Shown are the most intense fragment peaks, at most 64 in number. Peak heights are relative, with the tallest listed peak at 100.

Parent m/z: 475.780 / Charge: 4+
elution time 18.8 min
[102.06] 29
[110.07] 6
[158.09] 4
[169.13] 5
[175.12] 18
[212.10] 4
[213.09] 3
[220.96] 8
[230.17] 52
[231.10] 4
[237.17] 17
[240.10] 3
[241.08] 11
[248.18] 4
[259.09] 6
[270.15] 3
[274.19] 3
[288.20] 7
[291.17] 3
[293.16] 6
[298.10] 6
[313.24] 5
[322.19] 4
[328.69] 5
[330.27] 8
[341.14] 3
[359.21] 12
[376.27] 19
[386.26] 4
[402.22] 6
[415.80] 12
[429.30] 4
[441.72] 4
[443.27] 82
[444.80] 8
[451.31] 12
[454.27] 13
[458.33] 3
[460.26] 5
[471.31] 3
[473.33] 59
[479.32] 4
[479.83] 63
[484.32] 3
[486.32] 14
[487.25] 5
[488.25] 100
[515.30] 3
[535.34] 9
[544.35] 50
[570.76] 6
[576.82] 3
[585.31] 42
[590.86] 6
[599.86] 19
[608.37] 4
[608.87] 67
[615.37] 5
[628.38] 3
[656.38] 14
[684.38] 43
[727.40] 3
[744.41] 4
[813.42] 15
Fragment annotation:
102.06  Imm-E
230.17  cleaved tag
231.10  EE-CO internal
237.17  y(2)²⁺
241.08  EE-H2O internal
259.09  EE internal
359.21  b(1)
376.27  y(1)
415.80  y(3)²⁺
429.30  AK[TMT6plex] internal
451.31  y(4)²⁺
460.26  a(2)
471.31  y(5)-NH3²⁺
473.33  y(2)
479.83  y(5)²⁺
486.32  GAK[TMT6plex] internal
488.25  b(2)
535.34  y(6)-H2O²⁺
544.35  y(6)²⁺
585.31  b(3)
599.86  y(7)-H2O²⁺
608.87  y(7)²⁺
615.37  EGAK[TMT6plex] internal
656.38  a(4)
684.38  b(4)
813.42  b(5)
Top candidate: [TMT6plex]-EEPVEEGAK[TMT6plex]PK[TMT6plex] (very high)
Modifications: a TMT 6/10/11-plex tag on the N-terminus, a TMT 6/10/11-plex tag on K9 and a TMT 6/10/11-plex tag on K11
Calculated mass: 1899.0922 Da
Cleavages seen: 10 of 10
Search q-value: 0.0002
Measured neutral mass: 1899.091 Da
Order not shown by the fragments: none

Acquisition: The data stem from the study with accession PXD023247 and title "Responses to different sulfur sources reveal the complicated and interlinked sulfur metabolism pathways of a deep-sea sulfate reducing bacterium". Source organism: Oceanidesulfovibrio marinus. Sample details: run type: fraction series; strain: CS1; material: cells. The proteins had been digested by trypsin. The peptide ions were fragmented by HCD; the mass spectrometer was Q Exactive Plus.